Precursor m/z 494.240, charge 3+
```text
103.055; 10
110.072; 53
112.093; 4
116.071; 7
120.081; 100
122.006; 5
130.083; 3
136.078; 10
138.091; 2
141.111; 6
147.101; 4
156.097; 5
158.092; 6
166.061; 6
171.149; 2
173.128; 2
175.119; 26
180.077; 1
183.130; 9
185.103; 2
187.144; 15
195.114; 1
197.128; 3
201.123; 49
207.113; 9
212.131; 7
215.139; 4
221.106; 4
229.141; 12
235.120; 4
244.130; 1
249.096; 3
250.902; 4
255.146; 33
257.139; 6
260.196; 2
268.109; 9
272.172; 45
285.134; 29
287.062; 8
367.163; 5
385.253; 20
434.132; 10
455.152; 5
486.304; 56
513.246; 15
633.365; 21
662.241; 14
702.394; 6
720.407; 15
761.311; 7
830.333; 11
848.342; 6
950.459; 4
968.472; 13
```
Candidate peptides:
1. DLFHC(mmts)VSFTLPR: confident
Modified residues: methylthio (MMTS) blocking on C5
Chemical formula: C67H101N17O17S2
Calculated monoisotopic mass: 1479.7003 Da
Intensity explained: 80%
Backbone bonds with an ion: 8 of 11
Organism: Bos taurus
Peaks accounted for: 120.081 imm F, 486.304 y4, 110.072 imm H, 201.123 a2, 272.172 y2, 255.146 y2-NH3, 285.134 int(FH), 175.119 y1, 633.365 y5, 385.253 y3, 187.144 int(TL-CO), 513.246 b4, 720.407 y6, 662.241 b5, 968.472 y8, 830.333 b7-H2O, 434.132 int(FHC(mmts)), 287.062 int(HC(mmts)), 761.311 b6, 848.342 b7, 158.092 y1-NH3, 702.394 y6-H2O, 257.139 int(FH-CO), 215.139 int(TL), 950.459 y8-H2O, 197.128 int(TL-H2O)

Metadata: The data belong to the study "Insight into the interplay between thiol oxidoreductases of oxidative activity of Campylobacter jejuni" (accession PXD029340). The sample is from Campylobacter jejuni subsp. jejuni 81116. Sample details: strain: 81116; genome: CP000814; material: cells; extract: periplasmic proteins (osmotic shock, TCA precipitation); medium: BHI with 5% fetal bovine serum; time: 16-18 h; setting: microaerobic, 37 °C. Protease: trypsin. MS used: Q Exactive.